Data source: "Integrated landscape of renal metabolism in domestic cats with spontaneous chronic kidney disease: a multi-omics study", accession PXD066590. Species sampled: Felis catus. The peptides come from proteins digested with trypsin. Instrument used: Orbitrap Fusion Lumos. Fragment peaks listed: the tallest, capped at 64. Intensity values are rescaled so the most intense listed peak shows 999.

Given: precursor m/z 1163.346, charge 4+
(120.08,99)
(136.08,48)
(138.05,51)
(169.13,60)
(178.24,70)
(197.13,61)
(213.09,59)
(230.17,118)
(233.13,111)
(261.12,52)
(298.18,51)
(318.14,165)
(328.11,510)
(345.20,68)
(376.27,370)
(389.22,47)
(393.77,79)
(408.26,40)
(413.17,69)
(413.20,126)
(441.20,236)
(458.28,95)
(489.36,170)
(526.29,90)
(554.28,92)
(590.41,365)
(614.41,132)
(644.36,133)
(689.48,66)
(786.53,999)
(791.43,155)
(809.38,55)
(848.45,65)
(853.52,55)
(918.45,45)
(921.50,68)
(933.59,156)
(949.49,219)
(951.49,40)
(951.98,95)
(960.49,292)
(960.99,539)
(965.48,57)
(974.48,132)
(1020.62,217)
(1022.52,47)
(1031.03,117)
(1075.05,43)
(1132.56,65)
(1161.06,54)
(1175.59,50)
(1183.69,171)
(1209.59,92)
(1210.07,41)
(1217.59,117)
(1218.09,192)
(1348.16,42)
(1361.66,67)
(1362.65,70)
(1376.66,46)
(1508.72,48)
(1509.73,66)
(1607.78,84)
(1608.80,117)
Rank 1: (tmt)-DIWFGTPEGEFVSM(ox)GIISDGNPYGVPDDLLYSFPVTIK(tmt) [highly likely]
Modifications: a TMT 6/10/11-plex tag on the N-terminus, oxidation on M14 and a TMT 6/10/11-plex tag on K38
Elemental formula: C211[13C]8H323N43[15N]2O64S
Monoisotopic mass: 4649.3333 Da
Cleavages seen: 18 of 37
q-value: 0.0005
Organism: Felis catus
Neutral mass: 4649.355 Da
Stretches of unproven order: P7-E8, G9-E10, S13-L30
Ions assigned: 120.08 imm(F), 136.08 imm(Y), 169.13 int(VP-CO), 197.13 int(VP), 213.09 int(PD), 230.17 whole tag, 233.13 int(PY-CO), 261.12 int(PY), 298.18 int(PVT), 318.14 int(PYG), 328.11 int(PDD), 345.20 b1, 376.27 y1, 393.77 y5++, 413.17 int(PEGE), 441.20 int(PDDL), 458.28 b2, 489.36 y2, 554.28 int(PDDLL), 590.41 y3, 644.36 b3, 689.48 y4, 786.53 y5, 791.43 b4, 848.45 b5, 921.50 a6, 933.59 y6, 949.49 b6, 1020.62 y7, 1175.59 b8, 1183.69 y8, 1361.66 b10, 1362.65 b10 13C, 1508.72 b11, 1509.73 b11 13C, 1607.78 b12